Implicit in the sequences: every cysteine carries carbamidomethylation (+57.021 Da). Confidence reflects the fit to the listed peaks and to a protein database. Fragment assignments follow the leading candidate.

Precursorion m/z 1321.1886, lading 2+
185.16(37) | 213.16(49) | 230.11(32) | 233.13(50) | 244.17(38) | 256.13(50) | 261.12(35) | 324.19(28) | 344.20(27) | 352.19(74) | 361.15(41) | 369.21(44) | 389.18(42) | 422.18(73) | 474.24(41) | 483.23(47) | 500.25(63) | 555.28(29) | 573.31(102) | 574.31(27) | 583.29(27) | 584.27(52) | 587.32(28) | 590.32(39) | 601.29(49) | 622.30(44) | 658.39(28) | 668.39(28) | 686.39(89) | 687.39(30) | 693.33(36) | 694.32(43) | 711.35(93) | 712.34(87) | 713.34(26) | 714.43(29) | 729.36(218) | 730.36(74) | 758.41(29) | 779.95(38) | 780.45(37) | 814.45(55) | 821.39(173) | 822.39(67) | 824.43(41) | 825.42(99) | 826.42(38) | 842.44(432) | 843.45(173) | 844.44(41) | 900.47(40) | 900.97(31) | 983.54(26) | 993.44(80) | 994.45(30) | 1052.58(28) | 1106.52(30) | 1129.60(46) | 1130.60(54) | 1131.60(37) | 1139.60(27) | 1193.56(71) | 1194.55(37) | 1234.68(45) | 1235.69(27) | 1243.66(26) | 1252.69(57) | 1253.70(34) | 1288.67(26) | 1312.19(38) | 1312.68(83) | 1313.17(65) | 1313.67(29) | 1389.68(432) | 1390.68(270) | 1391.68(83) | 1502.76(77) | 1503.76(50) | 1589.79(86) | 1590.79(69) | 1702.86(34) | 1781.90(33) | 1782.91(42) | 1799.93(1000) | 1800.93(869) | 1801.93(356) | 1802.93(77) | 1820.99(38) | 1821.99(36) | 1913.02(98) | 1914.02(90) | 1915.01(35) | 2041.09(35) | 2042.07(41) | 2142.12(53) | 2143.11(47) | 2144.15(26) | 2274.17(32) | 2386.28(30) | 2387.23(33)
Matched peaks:
y5: 601.29
y6 +L: 714.43
y7 +K: 842.44
y11: 1389.68
y12 +I: 1502.76
y14 +SL: 1702.86
b10: 1139.60
b11 +I: 1252.69
b15: 1799.93
b17 +KL: 2041.09
y2-H2O: 244.17
y5-NH3: 584.27
y7-NH3: 825.42
y11-H2O++: 686.39
y20-H3PO4++: 1129.60
b11-H2O: 1234.68
b15-H2O: 1781.90
prec-H2O++: 1312.19
y7 M+1: 843.45
b11 M+1: 1253.70
y12 M+1: 1503.76
b15 M+1: 1800.93
Candidate: [+42.0106]-ENGQEILLSLIRS[+79.9663]S[+79.9663]GKLILLDK
Chance of being right: 55%
Runners-up: [+42.0106]-ENGQEILLS[+79.9663]LIRS[+79.9663]SGKLILLDK - 25%; [+42.0106]-ENGQEILLS[+79.9663]LIRSS[+79.9663]GKLILLDK - 15%
The fragments leave the site open.
Protein's organism: Homo sapiens

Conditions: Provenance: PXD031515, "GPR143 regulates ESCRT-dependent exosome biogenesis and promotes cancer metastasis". The sample was taken from Homo sapiens. MS/MS acquired on Q Exactive. Fragment m/z values are accurate only to about 0.5.